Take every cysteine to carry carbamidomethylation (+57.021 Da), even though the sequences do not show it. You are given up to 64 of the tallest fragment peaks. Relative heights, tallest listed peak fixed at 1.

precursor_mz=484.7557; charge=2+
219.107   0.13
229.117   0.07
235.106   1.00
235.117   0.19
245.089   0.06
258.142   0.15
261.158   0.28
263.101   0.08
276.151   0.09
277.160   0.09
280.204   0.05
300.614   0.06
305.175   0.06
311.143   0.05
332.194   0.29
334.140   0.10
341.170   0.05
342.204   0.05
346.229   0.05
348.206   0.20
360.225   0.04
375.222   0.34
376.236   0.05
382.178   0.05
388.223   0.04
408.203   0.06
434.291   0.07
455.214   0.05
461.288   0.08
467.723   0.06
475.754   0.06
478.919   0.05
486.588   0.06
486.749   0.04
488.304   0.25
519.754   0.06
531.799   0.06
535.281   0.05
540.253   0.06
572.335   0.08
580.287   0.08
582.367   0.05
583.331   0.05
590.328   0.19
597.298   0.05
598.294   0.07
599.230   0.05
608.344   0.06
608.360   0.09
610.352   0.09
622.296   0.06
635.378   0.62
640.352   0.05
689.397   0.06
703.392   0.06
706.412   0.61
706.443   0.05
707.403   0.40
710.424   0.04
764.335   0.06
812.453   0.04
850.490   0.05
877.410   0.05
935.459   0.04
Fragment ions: 276.151: y2; 375.222: y3; 488.304: y4; 635.378: y5; 706.412: y6; 263.101: b2; 334.140: b3; 258.142: y2-H2O; 689.397: y6-NH3; 245.089: b2-H2O; 235.106: a2; 475.754: prec-H2O(2+); 229.117: internal VE; 261.158: internal FL; 332.194: internal AFL; 342.204: internal LVE; 360.225: internal FLV
Candidate sequences:
1) DFAFLVEK	0.99
Modifications: none
Theoretical neutral mass: 967.5015 Da
Error: -4.8 ppm
Matched intensity: 54%
Cleavages seen: 5 of 7
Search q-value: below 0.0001
Protein: Phenylalanine--tRNA ligase beta subunit (pheT, Q9A9E5)
Neutral mass: 967.497 Da
Order not fixed by the main ion series: D1-F2, E7-K8

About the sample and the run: The biological source of the sample is Caulobacter vibrioides NA1000. Sample conditions: strain: NA1000; material: whole cells. Proteins were subjected to digestion with trypsin. The experiment used timsTOF Pro as its mass spectrometer.